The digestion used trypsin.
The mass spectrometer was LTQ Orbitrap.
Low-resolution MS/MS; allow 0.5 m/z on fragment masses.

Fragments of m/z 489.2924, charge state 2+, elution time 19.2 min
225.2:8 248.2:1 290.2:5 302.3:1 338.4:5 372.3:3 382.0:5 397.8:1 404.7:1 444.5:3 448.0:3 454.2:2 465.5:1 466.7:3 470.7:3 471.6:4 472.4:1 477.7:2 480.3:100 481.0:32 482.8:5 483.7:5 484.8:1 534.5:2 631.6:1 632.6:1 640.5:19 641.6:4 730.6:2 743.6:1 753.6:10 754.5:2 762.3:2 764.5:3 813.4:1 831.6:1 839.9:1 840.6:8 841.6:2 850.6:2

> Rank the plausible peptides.
HSIPVPVTK (near certain)

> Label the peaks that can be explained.
444.5: y4, 640.5: y6, 753.6: y7, 840.6: y8, 225.2: b2, 338.4: b3, 534.5: b5, 730.6: b7, 831.6: b8, 480.3: precursor-H2O++, 641.6: y6 13C, 754.5: y7 13C, 841.6: y8 13C

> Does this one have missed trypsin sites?
No missed sites.